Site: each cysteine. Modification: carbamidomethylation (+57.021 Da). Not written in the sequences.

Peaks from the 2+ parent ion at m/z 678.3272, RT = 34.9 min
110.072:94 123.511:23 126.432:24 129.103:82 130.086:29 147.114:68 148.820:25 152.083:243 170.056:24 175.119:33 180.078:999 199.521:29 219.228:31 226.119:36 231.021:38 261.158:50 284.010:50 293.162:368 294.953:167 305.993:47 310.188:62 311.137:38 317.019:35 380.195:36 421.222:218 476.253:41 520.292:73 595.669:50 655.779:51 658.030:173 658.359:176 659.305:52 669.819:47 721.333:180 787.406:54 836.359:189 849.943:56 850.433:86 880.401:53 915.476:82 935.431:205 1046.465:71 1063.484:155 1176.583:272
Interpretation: [Acetyl]-HLQVDGGMTNNK
Match confidence: confident
Modifications: acetylation on the N-terminus
Precursor mass error: +7.3 ppm
Bond coverage: 8 of 11
Observed mass: 1354.640 Da
Assigned peaks: 147.114 = y(1), 261.158 = y(2), 476.253 = y(4), 721.333 = y(7), 836.359 = y(8), 935.431 = y(9), 1063.484 = y(10), 1176.583 = y(11), 180.078 = b(1), 293.162 = b(2), 421.222 = b(3), 520.292 = b(4), 880.401 = b(8), 129.103 = y(1)-H2O, 130.086 = y(1)-NH3, 1046.465 = y(10)-NH3, 152.083 = a(1), 669.819 = prec-NH3²⁺, 110.072 = imm. H

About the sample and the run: The sample was prepared from Homo sapiens. The digest was prepared with trypsin. Ion dissociation was performed by HCD.